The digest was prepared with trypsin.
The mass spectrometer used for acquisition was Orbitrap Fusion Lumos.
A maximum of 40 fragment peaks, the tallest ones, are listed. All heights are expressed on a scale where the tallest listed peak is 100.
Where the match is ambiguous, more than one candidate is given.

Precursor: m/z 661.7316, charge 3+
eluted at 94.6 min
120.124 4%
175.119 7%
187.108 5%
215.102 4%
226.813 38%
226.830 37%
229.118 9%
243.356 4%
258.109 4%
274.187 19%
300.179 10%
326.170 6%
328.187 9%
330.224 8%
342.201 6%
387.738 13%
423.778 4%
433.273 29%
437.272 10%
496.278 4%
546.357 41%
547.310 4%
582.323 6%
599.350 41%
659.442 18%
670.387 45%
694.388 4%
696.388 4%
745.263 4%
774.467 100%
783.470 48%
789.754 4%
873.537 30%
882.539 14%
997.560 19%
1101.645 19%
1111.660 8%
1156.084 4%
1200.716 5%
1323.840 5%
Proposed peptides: {"[+304.2071]-QILDVLDVIAPVEVR": 0.50, "[+304.2071]-QILDVIDVIAPVEVR": 0.50}
What each peak is (first sequence):
120.124 4% = ?
175.119 7% = y1
187.108 5% = DV-CO internal
215.102 4% = DV internal
226.813 38% = ?
226.830 37% = ?
229.118 9% = LD internal
243.356 4% = ?
258.109 4% = ?
274.187 19% = y2
300.179 10% = y5^2
326.170 6% = PVE internal
328.187 9% = LDV internal
330.224 8% = ?
342.201 6% = ILD internal
387.738 13% = ?
423.778 4% = ?
433.273 29% = b1
437.272 10% = ?
496.278 4% = ?
546.357 41% = b2
547.310 4% = y10-NH3^2
582.323 6% = y5-NH3
599.350 41% = y5
659.442 18% = b3
670.387 45% = y6
694.388 4% = ?
696.388 4% = ?
745.263 4% = ?
774.467 100% = b4
783.470 48% = y7
789.754 4% = ?
873.537 30% = b5
882.539 14% = y8
997.560 19% = y9
1101.645 19% = b7
1111.660 8% = ?
1156.084 4% = ?
1200.716 5% = b8
1323.840 5% = ?